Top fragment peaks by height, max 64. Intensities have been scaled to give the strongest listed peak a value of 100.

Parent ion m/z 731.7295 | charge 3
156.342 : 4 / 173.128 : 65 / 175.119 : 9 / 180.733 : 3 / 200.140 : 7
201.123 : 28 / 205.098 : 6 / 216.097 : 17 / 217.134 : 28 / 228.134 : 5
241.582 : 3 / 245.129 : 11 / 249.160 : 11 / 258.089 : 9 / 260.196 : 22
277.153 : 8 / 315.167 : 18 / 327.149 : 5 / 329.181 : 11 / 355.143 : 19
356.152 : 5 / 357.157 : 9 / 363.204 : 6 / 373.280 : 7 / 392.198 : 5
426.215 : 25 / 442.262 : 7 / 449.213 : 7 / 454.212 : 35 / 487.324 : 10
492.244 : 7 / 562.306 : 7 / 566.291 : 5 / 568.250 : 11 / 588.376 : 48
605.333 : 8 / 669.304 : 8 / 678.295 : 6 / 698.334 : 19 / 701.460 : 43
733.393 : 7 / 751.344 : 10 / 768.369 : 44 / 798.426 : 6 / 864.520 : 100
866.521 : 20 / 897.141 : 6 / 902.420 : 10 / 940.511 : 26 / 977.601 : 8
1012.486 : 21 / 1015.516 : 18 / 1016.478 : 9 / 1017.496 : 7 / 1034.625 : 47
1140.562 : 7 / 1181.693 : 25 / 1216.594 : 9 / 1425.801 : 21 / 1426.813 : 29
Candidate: SINPPC[+57.0215]VPFFGIYLTNILK (prob. 0.99)
Elemental formula: C105H161N23O26S; Mass error: -1.7 ppm; Bonds covered: 13 of 18; Precursor neutral mass: 2192.167 Da; Residues the ladder does not order: S1-I2, P4-C6, P8-F9, L18-K19
Matched peaks: 173.128 -> a2 | 200.140 -> int. IN-28 | 201.123 -> b2 | 205.098 -> int. FG | 216.097 -> int. TN | 217.134 -> int. PF-28 | 228.134 -> int. IN | 245.129 -> int. PF | 249.160 -> int. IY-28 | 258.089 -> int. PC[+57.0215] | 260.196 -> y2 | 277.153 -> int. IY | 315.167 -> b3 | 329.181 -> int. LTN | 355.143 -> int. PPC[+57.0215] | 357.157 -> int. PC[+57.0215]V | 373.280 -> y3 | 392.198 -> int. PFF | 454.212 -> int. PPC[+57.0215]V | 487.324 -> y4 | 492.244 -> b5-17 | 562.306 -> int. PFFGI | 588.376 -> y5 | 669.304 -> b6 | 698.334 -> int. PPC[+57.0215]VPF | 701.460 -> y6 | 751.344 -> b7-17 | 768.369 -> b7 | 864.520 -> y7 | 977.601 -> y8 | 1012.486 -> b9 | 1034.625 -> y9 | 1181.693 -> y10 | 1216.594 -> b11 | 1425.801 -> y12 | 1426.813 -> y12 13C

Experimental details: Derived from Homo sapiens. Sample details: material: cells; treatment: EGF; extract: EGFR immunoprecipitate; method: AP-MS, Q Exactive. Cleaved with trypsin. Ions fragmented via HCD.